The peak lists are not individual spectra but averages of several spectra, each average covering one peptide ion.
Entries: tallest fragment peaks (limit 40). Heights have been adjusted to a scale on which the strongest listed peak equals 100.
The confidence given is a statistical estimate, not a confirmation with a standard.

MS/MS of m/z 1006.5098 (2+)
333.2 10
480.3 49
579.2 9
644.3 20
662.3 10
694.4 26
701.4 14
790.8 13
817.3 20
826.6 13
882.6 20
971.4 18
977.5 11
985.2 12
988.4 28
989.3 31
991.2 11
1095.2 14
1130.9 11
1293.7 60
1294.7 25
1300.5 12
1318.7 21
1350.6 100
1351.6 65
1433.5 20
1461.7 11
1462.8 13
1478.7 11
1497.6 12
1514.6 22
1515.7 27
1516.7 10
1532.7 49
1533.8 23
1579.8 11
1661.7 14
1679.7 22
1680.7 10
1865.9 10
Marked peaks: 333.2 -> y2+, 480.3 -> y3+, 579.2 -> y4+, 644.3 -> b6-H2O+, 662.3 -> b6+, 694.4 -> y5+, 701.4 -> b7-H2O+, 790.8 -> y14++, 882.6 -> y16++, 1095.2 -> y9+, 1293.7 -> y11+, 1294.7 -> y11+ isotope, 1300.5 -> b13-H2O+, 1318.7 -> b13+, 1350.6 -> y12+, 1351.6 -> y12+ isotope, 1433.5 -> b14+, 1461.7 -> y13-NH3+, 1478.7 -> y13+, 1514.6 -> b15-H2O+, 1515.7 -> b15-NH3+, 1516.7 -> b15-NH3+ isotope, 1532.7 -> b15+, 1533.8 -> b15+ isotope, 1579.8 -> y14+, 1661.7 -> b16-H2O+, 1679.7 -> b16+, 1680.7 -> b16+ isotope, 1865.9 -> b17+
First choice: TFIATQGPTSNSIDVFWK
P(correct): 99%
Modifications: none | Calculated mass: 2011.0051 Da | Bonds covered: 11 of 17 | Source protein: Tyrosine-protein phosphatase 3 (pyp3, P32587) | Protein positions: 91-108 | Protein's organism: Schizosaccharomyces pombe | Order taken from the database: T1-F2, I3-A4, P8-T9, S10-I13

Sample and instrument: The sample under study is from Schizosaccharomyces pombe. Fragmentation method: CID. Low-resolution MS/MS; allow 0.5 m/z on fragment masses.